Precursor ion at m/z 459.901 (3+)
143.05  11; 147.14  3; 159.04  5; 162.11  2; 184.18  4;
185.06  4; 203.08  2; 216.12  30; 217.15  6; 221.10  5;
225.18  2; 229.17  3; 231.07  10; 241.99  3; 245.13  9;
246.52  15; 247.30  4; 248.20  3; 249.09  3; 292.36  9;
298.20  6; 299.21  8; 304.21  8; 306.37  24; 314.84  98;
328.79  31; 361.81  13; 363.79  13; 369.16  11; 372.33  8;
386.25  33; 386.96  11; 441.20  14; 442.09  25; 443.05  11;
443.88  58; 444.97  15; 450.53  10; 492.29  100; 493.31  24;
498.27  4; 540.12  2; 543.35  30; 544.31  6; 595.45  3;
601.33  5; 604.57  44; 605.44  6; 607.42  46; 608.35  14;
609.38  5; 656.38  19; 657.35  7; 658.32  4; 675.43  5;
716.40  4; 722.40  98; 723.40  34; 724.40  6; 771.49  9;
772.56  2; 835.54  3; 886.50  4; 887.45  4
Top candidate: [Carbamidomethyl]-IKDEIDDPFTK
Est. probability: 30%
Also possible: IKD[Carbamidomethyl]EIDDPFTK, 20%; IKDE[Carbamidomethyl]IDDPFTK, 20%; IK[Carbamidomethyl]DEIDDPFTK, 10%
Neutral mass: 1376.681 Da
Fragment ions under the best match:
143.05  11 <unassigned>; 147.14  3 <y1>; 159.04  5 <unassigned>; 162.11  2 <unassigned>; 184.18  4 <unassigned>;
185.06  4 <unassigned>; 203.08  2 <unassigned>; 216.12  30 <unassigned>; 217.15  6 <unassigned>; 221.10  5 <unassigned>;
225.18  2 <unassigned>; 229.17  3 <unassigned>; 231.07  10 <unassigned>; 241.99  3 <unassigned>; 245.13  9 <unassigned>;
246.52  15 <unassigned>; 247.30  4 <unassigned>; 248.20  3 <unassigned>; 249.09  3 <unassigned>; 292.36  9 <unassigned>;
298.20  6 <unassigned>; 299.21  8 <b2>; 304.21  8 <y5^2>; 306.37  24 <unassigned>; 314.84  98 <unassigned>;
328.79  31 <b5^2>; 361.81  13 <y6^2>; 363.79  13 <unassigned>; 369.16  11 <unassigned>; 372.33  8 <unassigned>;
386.25  33 <a3 or b6^2>; 386.96  11 <unassigned>; 441.20  14 <unassigned>; 442.09  25 <unassigned>; 443.05  11 <unassigned>;
443.88  58 <b7^2>; 444.97  15 <unassigned>; 450.53  10 <unassigned>; 492.29  100 <y4>; 493.31  24 <y4 13C>;
498.27  4 <unassigned>; 540.12  2 <unassigned>; 543.35  30 <b4>; 544.31  6 <b4 13C>; 595.45  3 <unassigned>;
601.33  5 <unassigned>; 604.57  44 <y10^2>; 605.44  6 <unassigned>; 607.42  46 <y5>; 608.35  14 <y5 13C>;
609.38  5 <unassigned>; 656.38  19 <b5>; 657.35  7 <b5 13C>; 658.32  4 <unassigned>; 675.43  5 <unassigned>;
716.40  4 <unassigned>; 722.40  98 <y6>; 723.40  34 <y6 13C>; 724.40  6 <unassigned>; 771.49  9 <b6>;
772.56  2 <b6 13C>; 835.54  3 <y7>; 886.50  4 <b7>; 887.45  4 <unassigned>

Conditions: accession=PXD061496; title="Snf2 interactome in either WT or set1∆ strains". The sample derives from Saccharomyces cerevisiae. Experimental condition: material: Snf2-GFP affinity purification; extract: GFP nanobody pull-down, in-gel trypsin digest. Proteins were digested with trypsin. The mass spectrometer used for acquisition was Orbitrap Fusion. Fragment masses are of low resolution, good to about 0.5 m/z.